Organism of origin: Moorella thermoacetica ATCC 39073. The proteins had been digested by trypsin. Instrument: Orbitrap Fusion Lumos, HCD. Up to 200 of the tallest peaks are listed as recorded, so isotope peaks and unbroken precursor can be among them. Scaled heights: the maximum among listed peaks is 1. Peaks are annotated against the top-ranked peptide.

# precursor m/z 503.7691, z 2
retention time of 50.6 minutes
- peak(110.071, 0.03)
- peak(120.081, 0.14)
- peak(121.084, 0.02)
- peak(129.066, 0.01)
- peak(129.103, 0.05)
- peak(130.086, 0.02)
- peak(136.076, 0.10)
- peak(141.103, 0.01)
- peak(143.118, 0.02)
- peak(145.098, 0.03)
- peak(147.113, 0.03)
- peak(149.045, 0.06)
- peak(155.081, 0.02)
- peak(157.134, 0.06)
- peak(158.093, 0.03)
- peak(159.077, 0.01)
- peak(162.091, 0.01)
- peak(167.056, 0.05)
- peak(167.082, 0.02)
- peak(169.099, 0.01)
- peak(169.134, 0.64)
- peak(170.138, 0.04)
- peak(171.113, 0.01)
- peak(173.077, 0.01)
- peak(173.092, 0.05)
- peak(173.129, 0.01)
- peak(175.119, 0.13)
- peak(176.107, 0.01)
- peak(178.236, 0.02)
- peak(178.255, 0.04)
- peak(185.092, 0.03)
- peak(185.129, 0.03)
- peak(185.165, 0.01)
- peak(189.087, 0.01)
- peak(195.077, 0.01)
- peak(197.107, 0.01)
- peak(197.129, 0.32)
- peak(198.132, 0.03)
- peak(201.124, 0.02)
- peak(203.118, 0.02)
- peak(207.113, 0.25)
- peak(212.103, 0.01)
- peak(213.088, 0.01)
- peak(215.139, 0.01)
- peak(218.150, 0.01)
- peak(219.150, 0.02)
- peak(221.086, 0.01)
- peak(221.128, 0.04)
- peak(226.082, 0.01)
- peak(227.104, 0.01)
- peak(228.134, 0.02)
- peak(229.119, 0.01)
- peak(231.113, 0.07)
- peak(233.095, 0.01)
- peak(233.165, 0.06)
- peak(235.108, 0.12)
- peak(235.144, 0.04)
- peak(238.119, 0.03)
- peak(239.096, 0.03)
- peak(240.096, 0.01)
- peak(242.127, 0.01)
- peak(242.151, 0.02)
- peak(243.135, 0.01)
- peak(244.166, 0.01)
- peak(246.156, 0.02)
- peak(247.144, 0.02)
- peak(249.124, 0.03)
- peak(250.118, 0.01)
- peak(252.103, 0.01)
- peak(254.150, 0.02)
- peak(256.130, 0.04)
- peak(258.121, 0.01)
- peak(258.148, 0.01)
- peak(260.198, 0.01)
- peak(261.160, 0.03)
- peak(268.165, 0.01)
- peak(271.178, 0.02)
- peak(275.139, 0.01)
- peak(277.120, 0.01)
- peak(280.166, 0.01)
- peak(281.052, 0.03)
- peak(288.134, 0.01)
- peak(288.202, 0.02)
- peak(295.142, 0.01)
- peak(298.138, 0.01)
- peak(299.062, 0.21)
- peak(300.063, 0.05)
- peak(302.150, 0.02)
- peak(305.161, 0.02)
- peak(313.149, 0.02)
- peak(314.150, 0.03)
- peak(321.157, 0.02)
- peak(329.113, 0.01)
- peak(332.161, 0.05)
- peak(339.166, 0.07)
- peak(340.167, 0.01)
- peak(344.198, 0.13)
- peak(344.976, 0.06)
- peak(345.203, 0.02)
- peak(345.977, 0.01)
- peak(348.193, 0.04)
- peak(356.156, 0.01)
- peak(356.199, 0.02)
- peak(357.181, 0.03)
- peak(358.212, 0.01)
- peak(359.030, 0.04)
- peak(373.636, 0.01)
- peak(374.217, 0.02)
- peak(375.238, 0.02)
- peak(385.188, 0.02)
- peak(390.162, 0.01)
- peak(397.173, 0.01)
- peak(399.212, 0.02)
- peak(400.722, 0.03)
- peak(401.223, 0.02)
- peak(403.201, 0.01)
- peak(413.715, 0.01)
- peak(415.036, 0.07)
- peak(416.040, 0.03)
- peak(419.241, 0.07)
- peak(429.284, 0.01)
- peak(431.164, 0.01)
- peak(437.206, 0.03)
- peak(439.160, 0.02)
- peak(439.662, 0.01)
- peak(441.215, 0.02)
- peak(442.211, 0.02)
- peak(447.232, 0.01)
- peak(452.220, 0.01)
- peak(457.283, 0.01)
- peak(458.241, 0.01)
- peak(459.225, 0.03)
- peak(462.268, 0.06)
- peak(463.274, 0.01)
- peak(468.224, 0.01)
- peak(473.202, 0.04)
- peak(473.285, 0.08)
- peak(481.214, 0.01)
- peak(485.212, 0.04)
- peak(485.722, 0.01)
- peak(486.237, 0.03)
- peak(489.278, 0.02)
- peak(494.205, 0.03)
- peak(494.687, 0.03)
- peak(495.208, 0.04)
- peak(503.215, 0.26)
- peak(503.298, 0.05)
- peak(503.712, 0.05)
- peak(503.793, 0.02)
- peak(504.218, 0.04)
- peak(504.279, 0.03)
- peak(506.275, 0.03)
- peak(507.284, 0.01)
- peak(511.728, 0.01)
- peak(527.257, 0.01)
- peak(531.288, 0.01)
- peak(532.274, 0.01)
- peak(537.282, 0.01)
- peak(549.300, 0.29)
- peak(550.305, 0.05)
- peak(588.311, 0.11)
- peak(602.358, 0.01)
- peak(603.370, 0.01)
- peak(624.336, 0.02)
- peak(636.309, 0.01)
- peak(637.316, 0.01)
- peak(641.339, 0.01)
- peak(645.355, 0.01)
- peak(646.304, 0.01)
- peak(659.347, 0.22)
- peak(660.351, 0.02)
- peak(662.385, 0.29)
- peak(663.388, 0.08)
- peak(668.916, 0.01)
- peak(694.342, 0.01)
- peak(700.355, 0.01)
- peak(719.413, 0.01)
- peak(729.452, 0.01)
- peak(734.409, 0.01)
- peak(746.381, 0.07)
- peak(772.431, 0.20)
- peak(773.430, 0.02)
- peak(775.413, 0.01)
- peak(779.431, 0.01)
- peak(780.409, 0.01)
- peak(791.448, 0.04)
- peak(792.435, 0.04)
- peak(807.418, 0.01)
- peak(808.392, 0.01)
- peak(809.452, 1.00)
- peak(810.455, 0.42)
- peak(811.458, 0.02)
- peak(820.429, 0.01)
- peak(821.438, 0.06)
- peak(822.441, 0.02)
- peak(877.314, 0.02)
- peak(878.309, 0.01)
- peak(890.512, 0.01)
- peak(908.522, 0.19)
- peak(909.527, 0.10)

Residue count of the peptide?
9 residues in total.

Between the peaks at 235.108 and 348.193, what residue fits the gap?
A difference of 113.085 is observed; it matches leucine or isoleucine (L/I), residue mass 113.084.

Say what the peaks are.
- y1, 175.12
- y2, 246.16
- y3, 374.22
- y4, 473.29
- y5, 588.31
- y6, 659.35
- y7, 772.43
- b2, 235.11
- b3, 348.19
- y1-NH3, 158.09
- y6-H2O, 641.34
- a2, 207.11
- immonium F, 120.08
- immonium F iso1, 121.08
- y6 iso1, 660.35
- y7 iso1, 773.43

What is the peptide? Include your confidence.
SFLADVQAR
Estimated confidence: very strong

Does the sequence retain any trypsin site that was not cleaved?
No missed cleavages.

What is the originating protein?
SLH domain-containing protein (Moth_0189, Q2RM15), residues 76 to 84 (other genes whose proteins hold it: 2).

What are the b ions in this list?
b2 and b3.

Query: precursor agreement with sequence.
Theory gives m/z 503.7694; the error is then -0.7 ppm.